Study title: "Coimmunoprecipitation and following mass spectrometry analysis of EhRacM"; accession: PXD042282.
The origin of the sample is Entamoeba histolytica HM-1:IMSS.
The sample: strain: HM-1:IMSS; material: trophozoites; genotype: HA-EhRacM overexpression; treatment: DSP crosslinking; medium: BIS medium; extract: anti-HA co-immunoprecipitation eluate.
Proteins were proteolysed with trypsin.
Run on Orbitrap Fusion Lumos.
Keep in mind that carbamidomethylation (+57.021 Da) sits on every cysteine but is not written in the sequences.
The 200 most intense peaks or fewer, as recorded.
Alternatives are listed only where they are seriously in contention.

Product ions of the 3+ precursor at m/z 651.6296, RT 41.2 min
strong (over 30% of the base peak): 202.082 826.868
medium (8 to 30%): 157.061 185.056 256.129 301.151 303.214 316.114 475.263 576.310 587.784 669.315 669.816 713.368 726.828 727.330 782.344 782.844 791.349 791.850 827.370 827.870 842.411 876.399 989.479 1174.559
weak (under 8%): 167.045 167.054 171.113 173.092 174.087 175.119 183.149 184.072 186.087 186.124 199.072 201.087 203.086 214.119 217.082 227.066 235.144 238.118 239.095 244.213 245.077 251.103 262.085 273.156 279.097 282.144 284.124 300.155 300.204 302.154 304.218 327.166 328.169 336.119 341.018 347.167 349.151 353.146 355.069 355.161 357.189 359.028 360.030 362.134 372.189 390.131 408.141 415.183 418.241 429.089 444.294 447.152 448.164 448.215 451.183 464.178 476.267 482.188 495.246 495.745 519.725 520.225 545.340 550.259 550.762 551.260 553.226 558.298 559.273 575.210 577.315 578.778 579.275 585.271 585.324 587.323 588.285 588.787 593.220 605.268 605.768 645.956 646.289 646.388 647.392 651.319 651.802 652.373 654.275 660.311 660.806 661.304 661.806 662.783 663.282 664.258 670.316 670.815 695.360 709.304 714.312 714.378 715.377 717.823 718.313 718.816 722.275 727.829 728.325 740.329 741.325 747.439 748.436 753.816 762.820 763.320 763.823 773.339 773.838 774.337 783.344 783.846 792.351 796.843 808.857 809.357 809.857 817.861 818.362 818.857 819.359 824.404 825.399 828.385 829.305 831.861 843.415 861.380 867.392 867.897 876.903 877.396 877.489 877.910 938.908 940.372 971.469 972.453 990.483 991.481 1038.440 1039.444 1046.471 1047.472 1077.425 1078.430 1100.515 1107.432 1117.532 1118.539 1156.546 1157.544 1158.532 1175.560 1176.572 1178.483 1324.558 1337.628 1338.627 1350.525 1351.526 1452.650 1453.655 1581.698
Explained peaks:
* 303.214 = y2 +RK
* 418.241 = y3 +D
* 475.263 = y4 +G
* 576.310 = y5 +T
* 713.368 = y6 +H
* 357.189 = y6^2
* 842.411 = y7 +E
* 989.479 = y8 +F
* 495.246 = y8^2
* 1117.532 = y9 +Q
* 559.273 = y9^2
* 1174.559 = y10 +G
* 587.784 = y10^2
* 1337.628 = y11 +Y
* 669.315 = y11^2
* 1452.650 = y12 +D
* 726.828 = y12^2
* 1581.698 = y13 +E
* 791.349 = y13^2
* 826.868 = y14^2 +A
* 876.399 = y15^2 +V
* 202.082 = b2 +SN
* 301.151 = b3 +V
* 372.189 = b4 +A
* 558.298 = y5-18
* 695.360 = y6-18
* 824.404 = y7-18
* 971.469 = y8-18
* 972.453 = y8-17
* 1100.515 = y9-17
* 550.762 = y9-17^2
* 1156.546 = y10-18
* 578.778 = y10-18^2
* 660.311 = y11-18^2
* 660.806 = y11-17^2
* 717.823 = y12-18^2
* 718.313 = y12-17^2
* 782.344 = y13-18^2
* 817.861 = y14-18^2
* 867.392 = y15-18^2
* 867.897 = y15-17^2
* 184.072 = b2-18
* 185.056 = b2-17
* 284.124 = b3-17
* 355.161 = b4-17
* 174.087 = a2
* 273.156 = a3
* 645.956 = parent-17^3
* 171.113 = int(VA)
* 173.092 = int(AE-28)
* 186.087 = int(GQ)
* 186.124 = int(NV-28)
* 201.087 = int(AE)
* 214.119 = int(NV)
* 217.082 = int(ED-28)
* 227.066 = int(ED-18)
* 245.077 = int(ED)
* 251.103 = int(DY-28)
* 279.097 = int(DY)
* 282.144 = int(VAE-18)
* 300.155 = int(VAE)
* 316.114 = int(AED)
* 336.119 = int(DYG)
* 349.151 = int(YGQ)
* 390.131 = int(EDY-18)
* 408.141 = int(EDY)
* 415.183 = int(VAED)
* 464.178 = int(DYGQ)
* 203.086 = b2 M+1
* 302.154 = b3 M+1
* 304.218 = y2 M+1
* 476.267 = y4 M+1
* 495.745 = y8^2 M+1
* 551.260 = y9-17^2 M+1
* 577.315 = y5 M+1
* 579.275 = y10-18^2 M+1
* 588.285 = y10^2 M+1
* 588.787 = y10^2 M+2
* 646.289 = parent-17^3 M+1
* 661.304 = y11-17^2 M+1
* 661.806 = y11-17^2 M+2
* 669.816 = y11^2 M+1
* 670.316 = y11^2 M+2
* 670.815 = y11^2 M+3
* 718.816 = y12-17^2 M+1
* 727.330 = y12^2 M+1
* 727.829 = y12^2 M+2
* 728.325 = y12^2 M+3
* 782.844 = y13-18^2 M+1
* 783.344 = y13-18^2 M+2
* 783.846 = y13-18^2 M+3
* 791.850 = y13^2 M+1
* 792.351 = y13^2 M+2
* 818.362 = y14-18^2 M+1
* 818.857 = y14-18^2 M+2
* 819.359 = y14-18^2 M+3
* 827.370 = y14^2 M+1
* 827.870 = y14^2 M+2
* 843.415 = y7 M+1
* 876.903 = y15^2 M+1
* 990.483 = y8 M+1
* 991.481 = y8 M+2
* 1118.539 = y9 M+1
* 1175.560 = y10 M+1
* 1176.572 = y10 M+2
* 1338.627 = y11 M+1
* 1453.655 = y12 M+1
Peptide: SNVAEDYGQFEHTGDRK - confident, 99%
Calculated monoisotopic mass: 1951.8660 Da | Mass error: +0.5 ppm | Bonds covered: 14 of 16